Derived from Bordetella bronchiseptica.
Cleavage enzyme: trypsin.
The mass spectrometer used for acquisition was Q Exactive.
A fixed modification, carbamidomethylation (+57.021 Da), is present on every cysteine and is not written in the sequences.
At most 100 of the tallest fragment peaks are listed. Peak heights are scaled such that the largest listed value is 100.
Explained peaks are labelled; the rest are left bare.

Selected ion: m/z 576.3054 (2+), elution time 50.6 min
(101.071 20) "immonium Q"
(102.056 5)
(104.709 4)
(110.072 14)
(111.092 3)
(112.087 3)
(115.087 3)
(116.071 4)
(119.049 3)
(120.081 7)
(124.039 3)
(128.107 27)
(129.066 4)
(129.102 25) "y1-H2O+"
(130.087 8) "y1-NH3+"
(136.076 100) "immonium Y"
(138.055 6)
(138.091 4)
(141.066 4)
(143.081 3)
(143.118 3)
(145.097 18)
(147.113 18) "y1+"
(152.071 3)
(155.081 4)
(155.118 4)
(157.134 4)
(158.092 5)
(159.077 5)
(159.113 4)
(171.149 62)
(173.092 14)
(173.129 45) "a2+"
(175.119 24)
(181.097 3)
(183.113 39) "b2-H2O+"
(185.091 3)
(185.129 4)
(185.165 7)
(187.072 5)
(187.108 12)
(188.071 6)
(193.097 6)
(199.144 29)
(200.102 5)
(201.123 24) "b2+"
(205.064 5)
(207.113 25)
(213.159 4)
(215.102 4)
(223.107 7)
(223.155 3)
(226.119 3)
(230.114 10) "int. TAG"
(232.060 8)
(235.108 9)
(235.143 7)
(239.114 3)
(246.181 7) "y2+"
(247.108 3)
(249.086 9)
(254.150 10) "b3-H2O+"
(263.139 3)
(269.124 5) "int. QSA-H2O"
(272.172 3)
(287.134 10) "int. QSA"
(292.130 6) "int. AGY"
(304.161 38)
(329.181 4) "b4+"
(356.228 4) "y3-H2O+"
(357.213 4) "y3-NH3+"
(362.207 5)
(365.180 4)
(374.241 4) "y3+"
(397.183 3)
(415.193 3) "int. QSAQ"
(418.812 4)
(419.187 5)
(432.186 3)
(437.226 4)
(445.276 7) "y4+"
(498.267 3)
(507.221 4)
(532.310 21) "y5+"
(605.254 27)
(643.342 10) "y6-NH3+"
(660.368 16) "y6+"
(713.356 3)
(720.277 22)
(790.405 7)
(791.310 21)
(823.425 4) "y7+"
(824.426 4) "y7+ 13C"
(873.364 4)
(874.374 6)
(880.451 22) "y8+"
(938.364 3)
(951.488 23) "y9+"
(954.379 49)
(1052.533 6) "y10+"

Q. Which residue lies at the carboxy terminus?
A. Lysine, K.

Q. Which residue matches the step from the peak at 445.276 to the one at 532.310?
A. The residue matching the gap of 87.034 is serine (S), residue mass 87.032.

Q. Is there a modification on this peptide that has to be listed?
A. Nope.

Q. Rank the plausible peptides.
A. VTAGYQSAQVK (0.99)
Another precursor seems to contribute: VVYADGEDER (2+), giving y1+ 175.119, b2+ 199.144, y2+ 304.161, b3+ 362.207, y3+ 419.187, y5+ 605.254, y6+ 720.277, y7+ 791.310, y8+ 954.379